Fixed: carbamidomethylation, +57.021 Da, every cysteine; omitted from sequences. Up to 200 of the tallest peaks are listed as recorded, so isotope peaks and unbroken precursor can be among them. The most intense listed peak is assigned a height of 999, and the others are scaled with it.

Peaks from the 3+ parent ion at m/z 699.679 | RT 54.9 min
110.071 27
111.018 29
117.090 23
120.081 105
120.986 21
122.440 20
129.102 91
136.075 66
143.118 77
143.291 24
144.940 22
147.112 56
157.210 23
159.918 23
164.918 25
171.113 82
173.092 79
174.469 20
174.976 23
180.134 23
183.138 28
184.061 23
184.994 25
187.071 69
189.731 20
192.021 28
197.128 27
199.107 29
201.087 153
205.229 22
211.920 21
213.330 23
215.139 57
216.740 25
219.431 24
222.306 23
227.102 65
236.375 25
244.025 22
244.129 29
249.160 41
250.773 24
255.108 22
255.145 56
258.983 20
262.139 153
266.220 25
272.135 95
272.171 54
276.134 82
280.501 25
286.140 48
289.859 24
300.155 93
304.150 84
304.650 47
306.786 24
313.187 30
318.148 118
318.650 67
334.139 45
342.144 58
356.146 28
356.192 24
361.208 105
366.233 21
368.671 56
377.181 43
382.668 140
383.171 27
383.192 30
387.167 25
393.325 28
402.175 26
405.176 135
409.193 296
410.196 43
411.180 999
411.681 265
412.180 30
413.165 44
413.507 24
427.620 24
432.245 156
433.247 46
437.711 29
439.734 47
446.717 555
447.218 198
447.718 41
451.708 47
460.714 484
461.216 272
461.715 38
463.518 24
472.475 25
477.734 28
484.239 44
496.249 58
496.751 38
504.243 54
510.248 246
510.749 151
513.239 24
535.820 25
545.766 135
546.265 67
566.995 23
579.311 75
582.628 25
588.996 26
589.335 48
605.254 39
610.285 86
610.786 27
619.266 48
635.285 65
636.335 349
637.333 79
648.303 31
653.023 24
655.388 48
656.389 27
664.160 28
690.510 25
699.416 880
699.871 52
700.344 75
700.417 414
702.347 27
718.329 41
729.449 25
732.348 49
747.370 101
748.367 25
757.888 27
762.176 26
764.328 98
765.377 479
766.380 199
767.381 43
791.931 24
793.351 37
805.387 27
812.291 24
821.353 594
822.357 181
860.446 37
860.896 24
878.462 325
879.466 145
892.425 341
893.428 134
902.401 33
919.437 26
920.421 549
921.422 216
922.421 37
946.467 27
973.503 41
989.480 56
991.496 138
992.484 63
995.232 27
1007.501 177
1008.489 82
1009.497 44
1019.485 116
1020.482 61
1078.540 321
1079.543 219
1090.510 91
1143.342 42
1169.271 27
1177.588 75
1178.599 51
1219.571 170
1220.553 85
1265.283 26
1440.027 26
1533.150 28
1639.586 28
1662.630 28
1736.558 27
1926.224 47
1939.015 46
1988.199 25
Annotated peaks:
- y1 +K, 147.112
- y2 +D, 262.139
- y3 +V, 361.208
- y4 +A, 432.245
- y5 +F, 579.311
- y6 +G, 636.335
- y7 +Q(+0.98), 765.377
- y7^2, 383.192
- y8 +L, 878.462
- y8^2, 439.734
- y9 +E, 1007.501
- y10 +A, 1078.540
- y18^2, 991.496
- b2 +DR, 272.135
- b3 +H, 409.193
- b5 +PE, 635.285
- b5^2, 318.148
- b6 +E, 764.328
- b6^2, 382.668
- b7 +G, 821.353
- b7^2, 411.180
- b8 +V, 920.421
- b8^2, 460.714
- b9 +V, 1019.485
- b9^2, 510.248
- b10^2 +A, 545.766
- b11 +E, 1219.571
- b11^2, 610.285
- y1-H2O, 129.102
- y2-H2O, 244.129
- y7-H2O, 747.370
- y8-H2O, 860.446
- b2-NH3, 255.108
- b7-H2O^2, 402.175
- b8-H2O^2, 451.708
- a8, 892.425
- int(VA-CO), 143.118
- int(VA), 171.113
- int(AE-CO), 173.092
- int(EG), 187.071
- int(PE-CO), 199.107
- int(AE), 201.087
- int(PE), 227.102
- int(GFA), 276.134
- int(EGV), 286.140
- int(VAE), 300.155
- int(Q(+0.98)GF), 334.139
- int(PEE), 356.146
- int(Q(+0.98)GFA), 405.176
- int(PEEG), 413.165
- imm(H), 110.071
- imm(F), 120.081
- b5^2 M+1, 318.650
- b6^2 M+1, 383.171
- b3 M+1, 410.196
- b7^2 M+1, 411.681
- b7^2 M+2, 412.180
- y4 M+1, 433.247
- b8^2 M+1, 461.216
- b8^2 M+2, 461.715
- b9^2 M+1, 510.749
- b10^2 M+1, 546.265
- b11^2 M+1, 610.786
- y6 M+1, 637.333
- y7-H2O M+1, 748.367
- y7 M+1, 766.380
- y7 M+2, 767.381
- b7 M+1, 822.357
- y8 M+1, 879.466
- a8 M+1, 893.428
- b8 M+1, 921.422
- b8 M+2, 922.421
- b9 M+1, 1020.482
- y10 M+1, 1079.543
Likeliest peptide: DRHPEEGVVAELQ(+0.98)GFAVDK, probability 99%
Mods: deamidation on Q13 | Formula: C91H141N25O32 | Bonds covered: 17 of 18 | Protein: CKLF-like MARVEL transmembrane domain-containing protein 5 (CMTM5, Q96DZ9) | Order taken from the database: P4-E5

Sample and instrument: The biological material was derived from Homo sapiens. Conditions of this sample: clinical group: histologically normal; time: adult; material: spinal cord; extract: basic reversed-phase peptide fractionation; method: basic reversed-phase fractionation, LTQ Orbitrap Elite; fraction: 20. The digesting enzyme was trypsin. Precursor fragmentation: HCD.